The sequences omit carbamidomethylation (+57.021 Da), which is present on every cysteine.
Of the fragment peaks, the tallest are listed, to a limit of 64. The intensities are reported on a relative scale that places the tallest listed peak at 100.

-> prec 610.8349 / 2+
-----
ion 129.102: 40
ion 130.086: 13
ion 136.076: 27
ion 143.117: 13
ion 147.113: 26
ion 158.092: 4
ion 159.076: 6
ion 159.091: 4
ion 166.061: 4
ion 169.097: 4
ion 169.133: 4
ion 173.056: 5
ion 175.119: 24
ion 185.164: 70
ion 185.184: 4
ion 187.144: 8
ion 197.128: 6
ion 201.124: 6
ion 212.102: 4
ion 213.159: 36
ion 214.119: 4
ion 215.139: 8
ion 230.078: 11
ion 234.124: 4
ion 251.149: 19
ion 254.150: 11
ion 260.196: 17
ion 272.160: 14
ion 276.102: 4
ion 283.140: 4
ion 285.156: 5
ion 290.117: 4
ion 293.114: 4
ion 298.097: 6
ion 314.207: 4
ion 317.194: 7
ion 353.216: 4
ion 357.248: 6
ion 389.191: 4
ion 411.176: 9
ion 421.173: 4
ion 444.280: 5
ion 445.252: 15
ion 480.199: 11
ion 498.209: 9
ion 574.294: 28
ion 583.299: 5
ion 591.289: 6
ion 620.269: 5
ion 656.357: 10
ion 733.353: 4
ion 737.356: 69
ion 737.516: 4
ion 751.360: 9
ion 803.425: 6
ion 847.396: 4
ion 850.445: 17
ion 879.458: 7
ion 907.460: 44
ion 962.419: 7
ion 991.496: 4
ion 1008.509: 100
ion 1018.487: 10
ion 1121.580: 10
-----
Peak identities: 136.076 immonium Y, 158.092 y1-NH3, 159.076 internal TG, 175.119 y1, 185.164 a2, 187.144 internal LT-CO, 197.128 internal LT-H2O, 213.159 b2, 215.139 internal LT, 254.150 internal LTG-H2O, 272.160 internal LTG, 293.114 internal YE, 314.207 b3, 317.194 y3, 353.216 b4-H2O, 421.173 internal YEQ, 445.252 y4, 574.294 y5, 737.356 y6, 850.445 y7, 907.460 y8, 1008.509 y9
Peptide candidates:
1) VLTGLYEQAAR (prob. 0.99)
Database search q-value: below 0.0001 | Species: Cupriavidus metallidurans

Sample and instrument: organism=Cupriavidus metallidurans CH34. The peptides result from digestion with trypsin. Peptides were fragmented with HCD and the spectra were recorded on Orbitrap Exploris 480.